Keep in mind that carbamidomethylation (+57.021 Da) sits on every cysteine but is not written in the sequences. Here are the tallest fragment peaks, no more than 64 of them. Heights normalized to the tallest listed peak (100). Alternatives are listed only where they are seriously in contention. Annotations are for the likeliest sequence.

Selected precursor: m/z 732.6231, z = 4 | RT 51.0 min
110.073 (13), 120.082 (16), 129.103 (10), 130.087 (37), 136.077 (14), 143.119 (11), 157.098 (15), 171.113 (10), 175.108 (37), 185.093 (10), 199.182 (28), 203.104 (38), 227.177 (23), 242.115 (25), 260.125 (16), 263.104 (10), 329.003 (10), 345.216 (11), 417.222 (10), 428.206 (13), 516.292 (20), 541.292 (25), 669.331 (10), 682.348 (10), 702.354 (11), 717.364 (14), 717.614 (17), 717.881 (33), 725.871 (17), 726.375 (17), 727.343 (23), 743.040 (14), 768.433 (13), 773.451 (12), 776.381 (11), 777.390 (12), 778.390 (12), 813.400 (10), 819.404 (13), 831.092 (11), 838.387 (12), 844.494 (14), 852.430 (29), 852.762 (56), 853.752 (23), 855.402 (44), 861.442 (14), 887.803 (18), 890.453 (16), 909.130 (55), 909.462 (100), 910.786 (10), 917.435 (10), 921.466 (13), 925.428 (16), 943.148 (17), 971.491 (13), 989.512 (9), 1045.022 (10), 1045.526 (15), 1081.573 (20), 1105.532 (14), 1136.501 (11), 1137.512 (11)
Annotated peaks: 417.222 y4; 516.292 y5 +V; 778.390 y7 +FD; 925.428 y8 +M[Oxidation]; 669.331 y11^2 +HFK; 725.871 y12^2 +L; 971.491 y16^2; 1045.022 y17^2 +F; 776.381 y19^3 +TH; 819.404 y20^3 +E; 852.430 y21^3 +V; 909.130 y23^3 +GI; 203.104 b2 +TT; 260.125 b3 +G; 717.364 b18^3; 185.093 b2-H2O; 242.115 b3-H2O; 175.108 a2; 110.073 imm. H; 120.082 imm. F; 726.375 y12^2 13C; 852.762 y21^3 13C; 909.462 y23^3 13C; 1045.526 y17^2 13C
Leading candidate: TTGIVETHFTFKDLHFKM[Oxidation]FDVGGQR
Posterior probability: 0.99
Other possibilities: n/a
Modified residues: oxidation on M18; Monoisotopic mass: 2926.4436 Da; Cleavages seen: 13 of 24; Neutral mass: 2926.463 Da; Order not shown by the fragments: T7-H8, T10-D13, H15-K17, F19-D20, G22-R25

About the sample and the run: This one is from Homo sapiens. For digestion, trypsin was used. Note that fragmentation was by HCD.